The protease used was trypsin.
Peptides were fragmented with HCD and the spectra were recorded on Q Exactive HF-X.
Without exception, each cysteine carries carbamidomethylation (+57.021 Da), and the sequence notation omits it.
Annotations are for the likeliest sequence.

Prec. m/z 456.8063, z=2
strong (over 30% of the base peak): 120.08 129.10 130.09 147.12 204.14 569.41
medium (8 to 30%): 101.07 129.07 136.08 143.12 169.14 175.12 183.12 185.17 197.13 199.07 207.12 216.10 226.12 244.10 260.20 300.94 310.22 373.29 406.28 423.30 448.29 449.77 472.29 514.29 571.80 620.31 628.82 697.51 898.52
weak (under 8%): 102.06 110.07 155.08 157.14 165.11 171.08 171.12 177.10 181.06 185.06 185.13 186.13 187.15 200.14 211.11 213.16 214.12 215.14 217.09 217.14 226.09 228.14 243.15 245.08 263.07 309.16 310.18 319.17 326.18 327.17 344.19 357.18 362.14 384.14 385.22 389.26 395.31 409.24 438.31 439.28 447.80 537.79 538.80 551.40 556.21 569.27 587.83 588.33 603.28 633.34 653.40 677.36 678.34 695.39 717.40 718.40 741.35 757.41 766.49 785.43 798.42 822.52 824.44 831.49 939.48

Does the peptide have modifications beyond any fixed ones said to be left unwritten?
No reportable modification.

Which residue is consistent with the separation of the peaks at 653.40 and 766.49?
A gap of 113.09 fits leucine or isoleucine (L/I), residue mass 113.08.

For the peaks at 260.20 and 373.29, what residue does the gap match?
Observed 113.09, residue mass 113.08, matched to leucine or isoleucine (L/I).

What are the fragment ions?
y1 at 147.12; y2 at 260.20; y3 at 373.29; y5 at 569.41; y6 at 697.51; y7^2+ at 406.28; b2 at 216.10; b6 at 653.40; b7 at 766.49; y1-H2O at 129.10; y1-NH3 at 130.09; b2-NH3 at 199.07; b3-NH3 at 327.17; prec-H2O^2+ at 447.80; prec-NH3^2+ at 448.29; int PVL at 310.22; int PVLL at 423.30; int KPVL at 438.31

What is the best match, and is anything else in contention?
TNKPVLLK
Confidence in the match: almost certain